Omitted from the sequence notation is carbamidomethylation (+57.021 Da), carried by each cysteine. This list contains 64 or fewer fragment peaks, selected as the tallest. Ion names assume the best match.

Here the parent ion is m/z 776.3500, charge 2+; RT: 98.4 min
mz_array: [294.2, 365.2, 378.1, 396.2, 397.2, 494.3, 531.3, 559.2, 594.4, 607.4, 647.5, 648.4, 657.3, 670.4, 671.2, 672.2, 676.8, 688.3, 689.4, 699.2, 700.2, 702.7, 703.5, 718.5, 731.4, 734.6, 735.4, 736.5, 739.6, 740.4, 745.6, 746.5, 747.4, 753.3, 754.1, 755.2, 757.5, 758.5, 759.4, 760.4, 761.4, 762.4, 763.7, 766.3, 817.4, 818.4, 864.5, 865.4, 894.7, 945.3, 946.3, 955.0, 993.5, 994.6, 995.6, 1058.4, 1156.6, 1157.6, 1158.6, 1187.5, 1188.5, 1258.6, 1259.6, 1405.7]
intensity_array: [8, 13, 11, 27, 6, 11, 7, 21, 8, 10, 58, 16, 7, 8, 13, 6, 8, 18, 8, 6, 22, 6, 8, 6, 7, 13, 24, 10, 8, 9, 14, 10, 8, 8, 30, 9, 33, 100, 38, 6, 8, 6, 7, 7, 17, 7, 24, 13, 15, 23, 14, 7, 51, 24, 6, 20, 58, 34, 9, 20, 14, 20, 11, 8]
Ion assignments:
294.2 y2
365.2 y3
494.3 y4
607.4 y5
735.4 y6
864.5 y7
993.5 y8
1156.6 y9
647.5 y10²⁺
396.2 b3
559.2 b4
688.3 b5
817.4 b6
945.3 b7
1058.4 b8
1187.5 b9
594.4 b9²⁺
1258.6 b10
718.5 y6-NH3
378.1 b3-H2O
670.4 b5-H2O
531.3 a4
397.2 b3 isotope
689.4 b5 isotope
736.5 y6 isotope
818.4 b6 isotope
865.4 y7 isotope
946.3 b7 isotope
994.6 y8 isotope
1157.6 y9 isotope
1188.5 b9 isotope
1259.6 b10 isotope
Ranked matches: {"(fo)-TEHYEEQIEAFK": "75%", "T(fo)EHYEEQIEAFK": "10%", "other": "15%"}
Localization is not certain.
Precursor neutral mass: 1550.685 Da

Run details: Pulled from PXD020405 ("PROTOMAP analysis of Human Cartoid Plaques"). Source organism: Homo sapiens. The sample: material: carotid atherosclerotic plaque tissue; clinical group: carotid atherosclerosis; method: SDS-PAGE in-gel tryptic digest, label-free LC-MS/MS; fraction: gel band 8. Enzyme used for proteolysis: trypsin. Fragmentation = CID. The fragment scans are low resolution (about ±0.5 m/z).